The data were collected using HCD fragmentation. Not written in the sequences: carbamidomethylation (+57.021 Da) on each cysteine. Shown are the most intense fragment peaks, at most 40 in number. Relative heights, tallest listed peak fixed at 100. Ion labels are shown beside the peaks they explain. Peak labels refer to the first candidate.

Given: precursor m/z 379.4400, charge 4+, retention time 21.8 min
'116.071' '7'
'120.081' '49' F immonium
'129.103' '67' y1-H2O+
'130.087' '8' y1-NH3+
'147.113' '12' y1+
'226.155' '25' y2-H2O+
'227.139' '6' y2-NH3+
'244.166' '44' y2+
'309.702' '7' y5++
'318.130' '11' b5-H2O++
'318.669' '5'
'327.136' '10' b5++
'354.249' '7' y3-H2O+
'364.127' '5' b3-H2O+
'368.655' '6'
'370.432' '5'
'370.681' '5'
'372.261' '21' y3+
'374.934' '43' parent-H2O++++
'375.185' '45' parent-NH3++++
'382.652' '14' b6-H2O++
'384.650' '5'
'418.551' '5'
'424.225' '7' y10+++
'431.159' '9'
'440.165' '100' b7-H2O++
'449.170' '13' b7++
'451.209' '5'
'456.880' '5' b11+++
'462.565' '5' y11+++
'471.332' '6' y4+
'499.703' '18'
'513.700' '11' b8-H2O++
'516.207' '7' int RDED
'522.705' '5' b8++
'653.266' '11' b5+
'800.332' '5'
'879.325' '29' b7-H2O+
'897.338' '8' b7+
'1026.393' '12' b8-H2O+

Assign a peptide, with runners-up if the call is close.
EDHRDEDFVKPK (90%)